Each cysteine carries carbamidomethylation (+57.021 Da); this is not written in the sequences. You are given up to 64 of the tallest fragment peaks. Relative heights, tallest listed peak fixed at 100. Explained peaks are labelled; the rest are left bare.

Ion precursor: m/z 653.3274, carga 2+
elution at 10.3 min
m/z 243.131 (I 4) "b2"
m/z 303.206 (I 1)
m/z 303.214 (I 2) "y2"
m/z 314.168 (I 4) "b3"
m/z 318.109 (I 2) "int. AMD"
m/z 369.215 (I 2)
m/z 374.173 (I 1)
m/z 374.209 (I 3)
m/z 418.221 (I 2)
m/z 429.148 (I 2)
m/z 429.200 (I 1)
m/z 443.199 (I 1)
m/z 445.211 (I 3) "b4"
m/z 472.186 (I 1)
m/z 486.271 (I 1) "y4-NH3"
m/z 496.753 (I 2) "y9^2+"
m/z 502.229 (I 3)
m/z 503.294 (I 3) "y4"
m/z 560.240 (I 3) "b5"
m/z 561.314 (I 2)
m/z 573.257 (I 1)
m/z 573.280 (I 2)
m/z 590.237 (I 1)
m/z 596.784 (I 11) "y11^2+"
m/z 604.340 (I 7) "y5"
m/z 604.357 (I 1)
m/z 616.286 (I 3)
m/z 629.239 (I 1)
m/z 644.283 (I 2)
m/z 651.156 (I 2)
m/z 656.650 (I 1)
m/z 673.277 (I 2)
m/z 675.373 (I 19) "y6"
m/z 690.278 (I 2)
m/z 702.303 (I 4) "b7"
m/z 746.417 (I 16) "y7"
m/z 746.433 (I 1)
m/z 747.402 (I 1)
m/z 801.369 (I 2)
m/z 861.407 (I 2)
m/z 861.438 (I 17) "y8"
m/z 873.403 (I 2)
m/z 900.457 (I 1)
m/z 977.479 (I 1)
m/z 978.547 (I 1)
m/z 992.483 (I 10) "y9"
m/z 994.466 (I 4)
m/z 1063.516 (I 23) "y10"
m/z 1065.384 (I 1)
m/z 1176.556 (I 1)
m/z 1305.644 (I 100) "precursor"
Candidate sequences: {"LEAMDAATAEKR": "near certain, 99%"}
Modified residues: none
Elemental formula: C53H92N16O20S
Calculated mass: 1304.6395 Da
Precursor error: +0.6 ppm
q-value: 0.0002
Precursor neutral mass: 1304.640 Da
Order not shown by the fragments: A9-E10, K11-R12

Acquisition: The sample was taken from Nicotiana benthamiana. Protease: trypsin.